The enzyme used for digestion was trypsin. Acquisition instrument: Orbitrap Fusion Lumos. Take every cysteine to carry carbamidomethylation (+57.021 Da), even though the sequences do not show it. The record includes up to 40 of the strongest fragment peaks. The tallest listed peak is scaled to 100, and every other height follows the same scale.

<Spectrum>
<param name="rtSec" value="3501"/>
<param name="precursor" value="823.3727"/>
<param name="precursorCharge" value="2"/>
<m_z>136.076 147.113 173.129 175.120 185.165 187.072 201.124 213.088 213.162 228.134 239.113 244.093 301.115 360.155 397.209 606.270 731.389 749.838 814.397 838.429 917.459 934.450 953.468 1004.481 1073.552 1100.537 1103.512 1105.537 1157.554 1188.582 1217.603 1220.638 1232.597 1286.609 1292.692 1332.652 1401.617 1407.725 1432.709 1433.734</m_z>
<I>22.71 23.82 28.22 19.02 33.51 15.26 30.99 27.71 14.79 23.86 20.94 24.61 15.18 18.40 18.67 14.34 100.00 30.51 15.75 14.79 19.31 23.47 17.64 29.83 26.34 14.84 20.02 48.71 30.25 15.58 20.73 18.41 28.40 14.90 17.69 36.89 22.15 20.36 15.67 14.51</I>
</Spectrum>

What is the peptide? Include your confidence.
- FPDEGFDVDVQSYK, probability 90%

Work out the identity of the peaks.
136.076 → imm. Y
147.113 → y1
360.155 → b3
397.209 → y3
749.838 → y13^2
838.429 → y7
953.468 → y8
1100.537 → y9
1157.554 → y10
1286.609 → y11
1401.617 → y12

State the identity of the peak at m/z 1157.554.
m/z 1157.554 is labelled y10, which refers to the last 10 residues (GFDVDVQSYK), charge 1+.

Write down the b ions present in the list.
b3.

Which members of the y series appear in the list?
y1, y3, y7, y8, y9, y10, y11, y12 and y13.

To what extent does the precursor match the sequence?
Taking 823.3727 as the calculated m/z, the error equals 0.0 ppm.